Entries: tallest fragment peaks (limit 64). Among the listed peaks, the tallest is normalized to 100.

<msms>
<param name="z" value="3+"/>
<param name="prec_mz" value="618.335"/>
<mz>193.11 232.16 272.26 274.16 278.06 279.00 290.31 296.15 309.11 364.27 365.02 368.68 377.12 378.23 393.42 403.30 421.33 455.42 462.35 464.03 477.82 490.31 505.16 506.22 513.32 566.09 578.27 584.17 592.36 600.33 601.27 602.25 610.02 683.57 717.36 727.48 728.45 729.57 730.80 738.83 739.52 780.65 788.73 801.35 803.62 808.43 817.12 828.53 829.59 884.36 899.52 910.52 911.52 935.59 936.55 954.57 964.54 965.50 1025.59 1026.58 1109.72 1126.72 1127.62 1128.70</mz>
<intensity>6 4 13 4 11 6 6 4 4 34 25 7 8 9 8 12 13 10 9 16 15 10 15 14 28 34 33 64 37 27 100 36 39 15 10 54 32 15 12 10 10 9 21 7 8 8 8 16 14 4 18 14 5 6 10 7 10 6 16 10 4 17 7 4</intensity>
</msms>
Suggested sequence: [Carbamidomethyl]-YGVIVHDIATPNLIDR
Est. probability: 0.80
Close rivals: -
Measured neutral mass: 1851.983 Da
Labelled peaks: a1 = 193.11, y2-H2O = 272.26, b2 = 278.06, y2 = 290.31, b3 = 377.12, y3 = 403.30, b7^2 = 421.33, y12^3 = 455.42, a4 = 462.35, b8^2 = 477.82, b4 = 490.31, b9^2 = 513.32, y6 = 727.48, y6 isotope = 728.45, y13^2 = 738.83, y14^2 = 788.73, y15^2 = 817.12, y7 = 828.53, y8 = 899.52, b8-H2O = 936.55, b8 = 954.57, b9 = 1025.59, b9 isotope = 1026.58, y10-H2O = 1109.72, b10 = 1126.72

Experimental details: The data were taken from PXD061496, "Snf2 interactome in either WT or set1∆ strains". Species of origin: Saccharomyces cerevisiae. The sample: material: Snf2-GFP affinity purification; extract: GFP nanobody pull-down, in-gel trypsin digest. Cleavage enzyme: trypsin. Measured on Orbitrap Fusion. Low-resolution MS/MS; allow 0.5 m/z on fragment masses.